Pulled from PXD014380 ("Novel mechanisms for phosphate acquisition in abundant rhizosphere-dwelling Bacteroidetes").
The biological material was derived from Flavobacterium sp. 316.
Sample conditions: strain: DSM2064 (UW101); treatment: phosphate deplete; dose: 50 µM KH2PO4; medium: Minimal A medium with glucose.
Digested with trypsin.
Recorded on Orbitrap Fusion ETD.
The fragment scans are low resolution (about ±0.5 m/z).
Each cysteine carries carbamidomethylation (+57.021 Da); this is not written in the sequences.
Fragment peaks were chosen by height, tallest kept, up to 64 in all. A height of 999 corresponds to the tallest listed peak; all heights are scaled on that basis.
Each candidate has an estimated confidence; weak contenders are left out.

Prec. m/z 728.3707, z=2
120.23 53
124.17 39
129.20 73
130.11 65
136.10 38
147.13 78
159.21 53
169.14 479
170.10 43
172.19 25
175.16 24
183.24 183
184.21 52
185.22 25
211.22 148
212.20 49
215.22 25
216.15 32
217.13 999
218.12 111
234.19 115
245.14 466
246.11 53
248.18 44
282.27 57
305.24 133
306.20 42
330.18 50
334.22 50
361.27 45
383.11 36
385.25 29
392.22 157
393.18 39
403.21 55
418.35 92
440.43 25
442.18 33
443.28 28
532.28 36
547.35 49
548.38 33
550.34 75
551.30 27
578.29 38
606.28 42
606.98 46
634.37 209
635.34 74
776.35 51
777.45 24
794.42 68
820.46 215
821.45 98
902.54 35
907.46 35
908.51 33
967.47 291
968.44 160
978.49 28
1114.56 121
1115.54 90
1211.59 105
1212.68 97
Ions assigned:
mz,ion
147.13,y1
234.19,y2
305.24,y3
418.35,y4
547.35,y5
634.37,y6
820.46,y7
967.47,y8
1114.56,y9
1211.59,y10
606.28,y10^2
245.14,b2
129.20,y1-H2O
216.15,y2-H2O
217.13,a2
794.42,a6
120.23,imm F
159.21,imm W
635.34,y6 isotope
821.45,y7 isotope
968.44,y8 isotope
1115.54,y9 isotope
1212.68,y10 isotope
Match: LMPFFWSEIASK, firm, 99%
Precursor mass error: +0.0 ppm; Matched intensity: 60%; Bonds covered: 10 of 11; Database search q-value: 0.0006; Order not shown by the fragments: L1-M2